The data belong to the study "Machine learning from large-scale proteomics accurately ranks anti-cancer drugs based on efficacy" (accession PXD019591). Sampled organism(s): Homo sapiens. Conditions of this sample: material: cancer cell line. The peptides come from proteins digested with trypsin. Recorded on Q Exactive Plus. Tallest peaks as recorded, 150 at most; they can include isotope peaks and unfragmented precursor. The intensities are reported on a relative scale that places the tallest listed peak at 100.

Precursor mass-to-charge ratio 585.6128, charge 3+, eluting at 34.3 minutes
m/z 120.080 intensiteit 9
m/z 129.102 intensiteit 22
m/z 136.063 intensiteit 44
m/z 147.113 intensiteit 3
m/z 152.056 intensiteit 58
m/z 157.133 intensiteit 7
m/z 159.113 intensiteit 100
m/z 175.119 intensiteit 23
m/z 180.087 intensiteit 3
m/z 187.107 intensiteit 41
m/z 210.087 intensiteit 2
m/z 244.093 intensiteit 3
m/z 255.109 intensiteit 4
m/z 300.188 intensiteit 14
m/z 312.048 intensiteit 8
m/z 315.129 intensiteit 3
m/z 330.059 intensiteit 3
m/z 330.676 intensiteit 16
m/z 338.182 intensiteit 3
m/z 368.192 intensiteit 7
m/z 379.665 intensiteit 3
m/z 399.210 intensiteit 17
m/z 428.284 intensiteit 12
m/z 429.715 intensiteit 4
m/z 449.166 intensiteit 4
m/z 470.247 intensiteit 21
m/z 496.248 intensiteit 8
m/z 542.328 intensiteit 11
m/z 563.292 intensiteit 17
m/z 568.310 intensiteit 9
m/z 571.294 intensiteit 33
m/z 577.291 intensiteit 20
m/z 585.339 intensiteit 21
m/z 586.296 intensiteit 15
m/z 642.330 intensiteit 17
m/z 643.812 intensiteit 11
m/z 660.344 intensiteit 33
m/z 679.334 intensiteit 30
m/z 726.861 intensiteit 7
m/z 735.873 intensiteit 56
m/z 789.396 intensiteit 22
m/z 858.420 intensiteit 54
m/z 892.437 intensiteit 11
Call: SVLADQGKS(ph)FATASHR
P(correct): 99%
Modifications: phosphorylation on S9
Calculated mass: 1753.8149 Da
Mass error: +1.0 ppm
Intensity explained: 57%
Bond coverage: 8 of 15
Protein match: Bcl-2-associated transcription factor 1 (BCLAF1, Q9NYF8)
Residues: 414-429
Ions assigned: 159.11 a2, 735.87 y14-H3PO4 2+, 858.42 y8-H3PO4, 187.11 b2, 571.29 y5, 679.33 y13-H3PO4 2+, 175.12 y1, 789.40 y7, 470.25 y4, 642.33 y6, 399.21 y3, 300.19 b3, 643.81 y12-H3PO4 2+, 120.08 F immonium, 429.72 y8-H3PO4 2+, 244.09 int(DQ), 315.13 int(ADQ)